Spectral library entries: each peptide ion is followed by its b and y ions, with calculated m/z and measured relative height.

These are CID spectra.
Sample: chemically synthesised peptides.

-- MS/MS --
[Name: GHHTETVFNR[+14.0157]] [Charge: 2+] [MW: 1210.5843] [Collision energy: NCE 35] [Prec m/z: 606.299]
Product m/z  Abundance    annotation
189.135      0.01         y1
195.088      0.13         b2
303.178      0.02         y2
332.147      0.05         b3
390.206      0.02         y6²⁺
433.194      0.04         b4
450.246      0.07         y3
509.259      1.00         y8²⁺
512.236      0.04         b9²⁺
549.314      0.09         y4
562.237      0.11         b5
650.362      0.14         y5
663.284      0.01         b6
762.353      0.03         b7
779.405      0.14         y6
880.452      0.41         y7
909.421      0.02         b8
1017.511     0.41         y8
1023.464     0.02         b9

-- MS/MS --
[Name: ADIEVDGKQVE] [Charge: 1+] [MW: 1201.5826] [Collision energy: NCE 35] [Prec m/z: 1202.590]
Product m/z  Abundance    annotation
429.198      0.05         b4
503.282      0.02         y4
528.266      0.16         b5
560.304      0.20         y5
643.293      0.11         b6
675.331      0.09         y6
700.315      0.08         b7
774.399      0.08         y7
828.410      0.20         b8
903.442      0.04         y8
956.468      0.54         b9
1016.526     0.35         y9
1055.537     1.00         b10

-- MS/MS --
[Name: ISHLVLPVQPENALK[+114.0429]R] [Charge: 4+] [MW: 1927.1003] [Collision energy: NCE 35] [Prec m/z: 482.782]
Product m/z  Abundance    annotation
175.119      0.01         y1
201.123      0.06         b2
226.137      0.01         b4²⁺
265.674      0.01         y3²⁺
275.671      0.01         b5²⁺
314.510      0.04         y7³⁺
332.213      0.10         b6²⁺
338.182      0.01         b3
357.196      0.03         y8³⁺
358.214      0.02         y5²⁺
380.739      0.20         b7²⁺
417.257      0.09         y2
422.735      0.54         y6²⁺
430.274      0.18         b8²⁺
451.266      0.02         b4
460.265      0.10         y11³⁺
471.262      1.00         y7²⁺
494.303      0.21         b9²⁺
530.341      0.04         y3
530.982      0.01         y13³⁺
535.291      0.21         y8²⁺
550.335      0.15         b5
576.669      0.02         y14³⁺
584.825      0.09         y9²⁺
601.378      0.03         y4
605.679      0.06         y15³⁺
607.351      0.01         b11²⁺
633.352      0.66         y10²⁺
663.419      0.19         b6
664.372      0.11         b12²⁺
689.894      0.04         y11²⁺
699.891      0.04         b13²⁺
715.421      0.03         y5
760.472      0.01         b7
859.540      0.04         b8
941.516      0.01         y7
987.599      0.01         b9